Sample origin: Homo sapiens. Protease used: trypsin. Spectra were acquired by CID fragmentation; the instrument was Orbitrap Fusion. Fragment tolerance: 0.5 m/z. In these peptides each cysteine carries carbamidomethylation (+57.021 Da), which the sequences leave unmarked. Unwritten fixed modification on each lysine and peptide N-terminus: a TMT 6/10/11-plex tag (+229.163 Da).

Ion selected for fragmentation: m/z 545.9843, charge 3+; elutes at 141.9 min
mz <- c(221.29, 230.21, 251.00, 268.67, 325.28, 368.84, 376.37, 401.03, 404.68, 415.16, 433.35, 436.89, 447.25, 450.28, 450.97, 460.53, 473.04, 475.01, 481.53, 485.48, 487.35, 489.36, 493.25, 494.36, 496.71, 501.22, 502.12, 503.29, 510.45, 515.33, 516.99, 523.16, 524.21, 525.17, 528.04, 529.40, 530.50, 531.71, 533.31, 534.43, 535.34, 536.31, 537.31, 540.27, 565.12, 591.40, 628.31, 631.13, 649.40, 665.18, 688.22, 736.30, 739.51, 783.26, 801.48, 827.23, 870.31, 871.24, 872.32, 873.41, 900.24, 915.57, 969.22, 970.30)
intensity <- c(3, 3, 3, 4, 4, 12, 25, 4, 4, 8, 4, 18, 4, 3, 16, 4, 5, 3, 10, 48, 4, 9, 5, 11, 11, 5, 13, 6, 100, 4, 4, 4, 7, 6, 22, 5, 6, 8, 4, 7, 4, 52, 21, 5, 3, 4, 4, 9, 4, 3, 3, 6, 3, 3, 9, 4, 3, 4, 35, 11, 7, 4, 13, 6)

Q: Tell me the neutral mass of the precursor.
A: Neutral mass = 3 × (m/z − 1.00728) = 1634.931 Da.

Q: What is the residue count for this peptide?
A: Peptide length = 10 residues.

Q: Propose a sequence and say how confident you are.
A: ELSELVSICK
Conf.: almost certain, 99%

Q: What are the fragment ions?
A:
mz,ion
368.84,y4++
376.37,y1
450.97,b6++
475.01,y6++
485.48,b7-H2O++
494.36,b7++
536.31,y2
537.31,y2 isotope
631.13,b9++
649.40,y3
736.30,y4
801.48,b5

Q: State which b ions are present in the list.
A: b5, b6, b7 and b9.

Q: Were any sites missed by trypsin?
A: The peptide contains none.

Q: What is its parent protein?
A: Inactive phospholipase C-like protein 2 (PLCL2, Q9UPR0), residues 617 to 626.